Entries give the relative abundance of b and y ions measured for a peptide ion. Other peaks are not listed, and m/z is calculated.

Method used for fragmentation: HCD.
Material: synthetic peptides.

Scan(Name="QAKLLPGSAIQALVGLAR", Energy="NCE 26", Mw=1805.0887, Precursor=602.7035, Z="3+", peak_list=[(175.119, 13, "y1"), (200.103, 6, "b2"), (246.156, 14, "y2"), (359.240, 16, "y3"), (398.240, 10, "b8(2+)"), (414.259, 20, "y8(2+)"), (416.262, 100, "y4"), (433.758, 21, "b9(2+)"), (441.282, 7, "b4"), (470.801, 8, "y9(2+)"), (490.300, 21, "b10(2+)"), (515.330, 75, "y5"), (554.366, 49, "b5"), (589.848, 68, "b12(2+)"), (626.872, 13, "y13(2+)"), (628.414, 64, "y6"), (646.390, 21, "b13(2+)"), (695.924, 7, "b14(2+)"), (699.451, 85, "y7"), (795.472, 13, "b8"), (827.510, 86, "y8"), (866.509, 93, "b9"), (940.594, 6, "y9"), (979.594, 25, "b10")])

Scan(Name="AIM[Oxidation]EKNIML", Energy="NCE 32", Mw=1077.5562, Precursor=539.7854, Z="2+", peak_list=[(132.102, 79, "y1"), (185.128, 44, "b2"), (263.142, 50, "y2"), (332.164, 32, "b3"), (461.206, 20, "b4"), (589.301, 31, "b5"), (618.364, 17, "y5"), (703.344, 88, "b6"), (816.428, 100, "b7"), (894.442, 30, "y7"), (947.469, 13, "b8")])

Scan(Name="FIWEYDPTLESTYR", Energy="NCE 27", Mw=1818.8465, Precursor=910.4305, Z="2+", peak_list=[(261.160, 19, "b2"), (447.239, 13, "b3"), (526.262, 13, "y4"), (576.282, 17, "b4"), (655.305, 10, "y5"), (780.354, 10, "y12(2+)"), (854.372, 11, "b6"), (966.489, 100, "y8"), (1081.516, 44, "y9"), (1244.579, 44, "y10"), (1373.622, 19, "y11"), (1559.701, 19, "y12")])

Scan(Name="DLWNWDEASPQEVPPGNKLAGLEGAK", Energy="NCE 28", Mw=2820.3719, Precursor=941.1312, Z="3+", peak_list=[(147.113, 2, "y1"), (229.118, 8, "b2"), (275.171, 5, "y3"), (404.214, 2, "y4"), (415.198, 12, "b3"), (529.241, 13, "b4"), (574.320, 2, "y6"), (577.830, 7, "y12(2+)"), (626.356, 100, "y13(2+)"), (645.357, 4, "y7"), (675.891, 4, "y14(2+)"), (715.320, 8, "b5"), (740.412, 3, "y15(2+)"), (852.968, 31, "y17(2+)"), (896.484, 16, "y18(2+)"), (932.002, 13, "y19(2+)"), (996.523, 11, "y20(2+)"), (1054.037, 30, "y21(2+)"), (1117.458, 4, "b9"), (1147.077, 22, "y22(2+)"), (1154.653, 6, "y12"), (1204.098, 17, "y23(2+)"), (1251.706, 49, "y13"), (1350.774, 3, "y14"), (1704.928, 3, "y17")])

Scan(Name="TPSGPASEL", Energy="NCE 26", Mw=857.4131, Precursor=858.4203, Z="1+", peak_list=[(199.108, 12, "b2"), (286.140, 2, "b3"), (343.161, 8, "b4"), (348.177, 8, "y3"), (440.214, 5, "b5"), (511.251, 51, "b6"), (516.266, 86, "y5"), (573.288, 67, "y6"), (598.283, 38, "b7"), (660.320, 35, "y7"), (727.326, 100, "b8"), (757.373, 52, "y8")])

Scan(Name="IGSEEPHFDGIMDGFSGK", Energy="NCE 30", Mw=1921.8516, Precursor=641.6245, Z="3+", peak_list=[(147.113, 7, "y1"), (171.113, 18, "b2"), (204.134, 11, "y2"), (258.145, 3, "b3"), (291.166, 18, "y3"), (371.165, 1, "y7(2+)"), (387.187, 1, "b4"), (438.235, 3, "y4"), (495.256, 22, "y5"), (610.283, 13, "y6"), (655.795, 14, "y12(2+)"), (704.322, 69, "y13(2+)"), (741.324, 15, "y7"), (750.342, 1, "b7"), (768.843, 4, "y14(2+)"), (833.364, 5, "y15(2+)"), (854.408, 1, "y8"), (876.880, 29, "y16(2+)"), (897.410, 5, "b8"), (905.391, 100, "y17(2+)"), (911.429, 14, "y9"), (1012.437, 1, "b9"), (1026.456, 15, "y10"), (1069.458, 6, "b10"), (1173.525, 18, "y11"), (1310.583, 3, "y12"), (1407.636, 9, "y13")])

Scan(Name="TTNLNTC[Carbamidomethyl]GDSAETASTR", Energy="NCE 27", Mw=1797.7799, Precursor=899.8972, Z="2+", peak_list=[(175.119, 5, "y1"), (203.103, 11, "b2"), (276.167, 9, "y2"), (317.146, 35, "b3"), (363.199, 20, "y3"), (430.230, 25, "b4"), (434.236, 20, "y4"), (535.283, 28, "y5"), (544.273, 15, "b5"), (645.320, 13, "b6"), (664.326, 16, "y6"), (685.286, 6, "y13(2+)"), (735.363, 14, "y7"), (741.828, 10, "y14(2+)"), (798.850, 5, "y15(2+)"), (822.395, 32, "y8"), (937.422, 19, "y9"), (994.444, 64, "y10"), (1154.474, 93, "y11"), (1255.522, 85, "y12"), (1369.565, 100, "y13"), (1436.596, 5, "b14"), (1482.649, 19, "y14"), (1596.692, 8, "y15")])

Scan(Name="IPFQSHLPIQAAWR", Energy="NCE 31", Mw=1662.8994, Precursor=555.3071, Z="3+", peak_list=[(175.119, 8, "y1"), (211.144, 16, "b2"), (316.169, 1, "y5(2+)"), (355.685, 20, "b6(2+)"), (358.213, 1, "b3"), (361.198, 5, "y2"), (372.711, 1, "y6(2+)"), (412.227, 6, "b7(2+)"), (421.238, 49, "y7(2+)"), (432.235, 10, "y3"), (460.753, 10, "b8(2+)"), (477.780, 5, "y8(2+)"), (503.272, 39, "y4"), (517.295, 2, "b9(2+)"), (546.309, 2, "y9(2+)"), (581.324, 1, "b10(2+)"), (589.825, 5, "y10(2+)"), (631.331, 63, "y5"), (653.854, 8, "y11(2+)"), (710.362, 56, "b6"), (727.389, 29, "y12(2+)"), (744.415, 16, "y6"), (775.915, 54, "y13(2+)"), (823.446, 22, "b7"), (841.468, 100, "y7"), (920.499, 6, "b8"), (954.552, 14, "y8"), (1091.611, 4, "y9"), (1178.643, 4, "y10")])

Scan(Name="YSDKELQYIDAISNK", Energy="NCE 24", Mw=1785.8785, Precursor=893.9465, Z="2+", peak_list=[(348.188, 100, "y3"), (532.309, 49, "y5"), (623.267, 62, "b5"), (647.336, 86, "y6"), (647.338, 86, "y11(2+)"), (711.385, 38, "y12(2+)"), (736.351, 37, "b6"), (812.415, 36, "y14(2+)"), (864.410, 56, "b7"), (923.483, 64, "y8"), (1164.626, 66, "y10"), (1326.621, 35, "b11"), (1439.705, 53, "b12")])

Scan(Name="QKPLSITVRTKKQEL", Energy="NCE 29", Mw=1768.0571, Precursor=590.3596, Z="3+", peak_list=[(132.102, 3, "y1"), (257.161, 1, "b2"), (517.298, 2, "y4"), (551.833, 2, "y9(2+)"), (608.375, 2, "y10(2+)"), (626.890, 5, "b11(2+)"), (651.891, 5, "y11(2+)"), (708.433, 5, "y12(2+)"), (756.959, 100, "y13(2+)")])